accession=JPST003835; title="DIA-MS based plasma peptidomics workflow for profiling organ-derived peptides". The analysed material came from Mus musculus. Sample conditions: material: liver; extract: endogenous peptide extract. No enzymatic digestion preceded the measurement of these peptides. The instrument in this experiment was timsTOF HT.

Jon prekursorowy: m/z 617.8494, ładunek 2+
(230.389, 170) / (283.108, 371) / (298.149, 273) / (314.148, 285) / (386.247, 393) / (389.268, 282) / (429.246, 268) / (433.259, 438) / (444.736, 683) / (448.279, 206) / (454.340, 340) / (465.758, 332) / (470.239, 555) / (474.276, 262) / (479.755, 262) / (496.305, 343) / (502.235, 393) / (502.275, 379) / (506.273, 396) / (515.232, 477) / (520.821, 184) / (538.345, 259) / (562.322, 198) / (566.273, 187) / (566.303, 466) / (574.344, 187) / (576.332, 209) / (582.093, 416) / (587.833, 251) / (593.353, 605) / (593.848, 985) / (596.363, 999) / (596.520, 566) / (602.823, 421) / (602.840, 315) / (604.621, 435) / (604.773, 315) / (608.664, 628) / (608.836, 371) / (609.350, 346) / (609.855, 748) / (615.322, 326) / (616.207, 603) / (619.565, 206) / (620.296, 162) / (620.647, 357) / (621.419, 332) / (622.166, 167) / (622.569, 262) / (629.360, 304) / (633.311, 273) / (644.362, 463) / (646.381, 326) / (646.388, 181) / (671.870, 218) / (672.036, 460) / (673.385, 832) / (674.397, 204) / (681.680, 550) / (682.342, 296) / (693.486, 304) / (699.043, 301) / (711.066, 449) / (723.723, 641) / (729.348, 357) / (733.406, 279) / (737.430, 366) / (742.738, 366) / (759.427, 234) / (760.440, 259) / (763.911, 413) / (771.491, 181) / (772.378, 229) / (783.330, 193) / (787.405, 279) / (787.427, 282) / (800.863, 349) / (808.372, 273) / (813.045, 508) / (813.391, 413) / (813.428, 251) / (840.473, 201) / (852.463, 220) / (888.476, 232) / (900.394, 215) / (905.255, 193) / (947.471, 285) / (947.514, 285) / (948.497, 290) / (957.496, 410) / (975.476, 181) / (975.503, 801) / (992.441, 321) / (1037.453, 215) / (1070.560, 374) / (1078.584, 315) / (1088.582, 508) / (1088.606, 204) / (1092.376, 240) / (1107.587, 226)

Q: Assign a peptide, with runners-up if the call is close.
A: RIFGQANTSLK, 99%

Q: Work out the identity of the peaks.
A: a3 at 389.268, b8²⁺ at 444.736, y4 at 448.279, b4 at 474.276, y5 at 562.322, p-H2O²⁺ at 608.836, b6 at 673.385, a7 at 759.427, b7 at 787.427, b8 at 888.476, a9 at 947.514, b9-H2O at 957.496, b9 at 975.503, b10-H2O at 1070.560, y10 at 1078.584, b10 at 1088.582